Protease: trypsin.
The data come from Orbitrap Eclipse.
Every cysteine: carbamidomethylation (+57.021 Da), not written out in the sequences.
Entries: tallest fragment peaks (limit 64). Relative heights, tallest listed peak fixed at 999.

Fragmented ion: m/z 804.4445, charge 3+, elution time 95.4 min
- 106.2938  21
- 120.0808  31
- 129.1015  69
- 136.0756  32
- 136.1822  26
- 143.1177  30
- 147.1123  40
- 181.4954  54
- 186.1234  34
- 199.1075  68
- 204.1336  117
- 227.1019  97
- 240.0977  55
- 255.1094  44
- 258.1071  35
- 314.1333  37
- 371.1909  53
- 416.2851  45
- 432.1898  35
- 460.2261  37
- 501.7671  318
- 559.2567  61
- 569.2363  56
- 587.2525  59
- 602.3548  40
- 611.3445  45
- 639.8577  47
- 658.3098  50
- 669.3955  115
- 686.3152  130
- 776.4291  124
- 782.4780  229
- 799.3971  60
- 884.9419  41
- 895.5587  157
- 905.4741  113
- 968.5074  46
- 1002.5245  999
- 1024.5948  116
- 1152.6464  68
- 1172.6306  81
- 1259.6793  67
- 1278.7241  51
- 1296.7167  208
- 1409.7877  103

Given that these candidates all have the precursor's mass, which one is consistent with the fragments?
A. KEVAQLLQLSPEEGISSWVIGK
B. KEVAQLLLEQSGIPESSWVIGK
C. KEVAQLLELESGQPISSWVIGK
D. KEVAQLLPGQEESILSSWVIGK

B = KEVAQLLLEQSGIPESSWVIGK. Compare the matched b and y ions: 8 for A, 17 for B, 9 for C and 8 for D.

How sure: 99%
Fragment annotation:
147.1123 y1
204.1336 y2
416.2851 y4
602.3548 y5
776.4291 y7
905.4741 y8
1002.5245 y9
501.7671 y9^2
1172.6306 y11
1259.6793 y12
669.3955 b6
782.4780 b7
895.5587 b8
1024.5948 b9
1152.6464 b10
1296.7167 b12
1409.7877 b13
129.1015 y1-H2O
186.1234 y2-H2O
611.3445 b11-H2O^2
1278.7241 b12-H2O
639.8577 b12-H2O^2
199.1075 internal-PE-CO
227.1019 internal-PE
240.0977 internal-EQ-H2O
258.1071 internal-EQ
314.1333 internal-PES
371.1909 internal-LEQ
686.3152 internal-PESSWV